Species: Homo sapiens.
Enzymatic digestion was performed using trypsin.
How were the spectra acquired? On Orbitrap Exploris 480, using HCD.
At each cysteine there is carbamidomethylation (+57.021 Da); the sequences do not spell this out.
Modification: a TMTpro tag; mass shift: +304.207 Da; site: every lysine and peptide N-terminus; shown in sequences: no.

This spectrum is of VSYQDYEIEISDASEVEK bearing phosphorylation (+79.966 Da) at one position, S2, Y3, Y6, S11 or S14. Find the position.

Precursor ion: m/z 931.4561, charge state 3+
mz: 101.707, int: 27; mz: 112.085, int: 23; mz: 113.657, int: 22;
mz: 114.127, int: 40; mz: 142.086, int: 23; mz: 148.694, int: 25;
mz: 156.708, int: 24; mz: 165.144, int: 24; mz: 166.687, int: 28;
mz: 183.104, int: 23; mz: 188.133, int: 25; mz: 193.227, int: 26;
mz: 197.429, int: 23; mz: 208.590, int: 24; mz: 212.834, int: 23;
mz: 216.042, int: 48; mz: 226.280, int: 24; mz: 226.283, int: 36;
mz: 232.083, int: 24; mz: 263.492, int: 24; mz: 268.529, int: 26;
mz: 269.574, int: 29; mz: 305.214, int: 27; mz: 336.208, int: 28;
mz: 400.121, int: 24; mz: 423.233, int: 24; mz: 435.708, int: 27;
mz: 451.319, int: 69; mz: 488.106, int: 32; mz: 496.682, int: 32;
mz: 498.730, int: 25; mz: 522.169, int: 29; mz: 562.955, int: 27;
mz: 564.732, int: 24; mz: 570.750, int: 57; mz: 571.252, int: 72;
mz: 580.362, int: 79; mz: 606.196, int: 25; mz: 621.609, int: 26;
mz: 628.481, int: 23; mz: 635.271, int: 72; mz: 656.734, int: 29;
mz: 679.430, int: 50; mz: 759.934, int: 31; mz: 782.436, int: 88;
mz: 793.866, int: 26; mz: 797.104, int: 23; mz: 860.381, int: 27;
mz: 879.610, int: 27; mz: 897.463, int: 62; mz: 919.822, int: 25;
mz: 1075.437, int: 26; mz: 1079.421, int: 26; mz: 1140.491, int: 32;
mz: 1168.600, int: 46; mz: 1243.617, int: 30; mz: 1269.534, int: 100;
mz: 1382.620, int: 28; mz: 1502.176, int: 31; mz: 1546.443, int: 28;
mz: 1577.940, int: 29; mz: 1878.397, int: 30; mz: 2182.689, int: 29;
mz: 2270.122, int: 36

b4 at 782.436 and b5 at 897.463 can be explained by Y6 but not by Y3. The ions b4 at 782.436 and b5 at 897.463 fit Y6 and not S2. b6 at 1140.491, y8 at 1168.600 and b7 at 1269.534 can be explained by Y6 but not by S11. The site is Y6, and the peptide is written VSYQDY[Phospho]EIEISDASEVEK.

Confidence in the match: 0.99
Marked peaks:
mz,ion
216.042,immonium Y(ph)
305.214,tag ion
451.319,y1
488.106,int DY[Phospho]E
580.362,y2
679.430,y3
782.436,b4
897.463,b5
1140.491,b6
1168.600,y8
1269.534,b7
1382.620,b8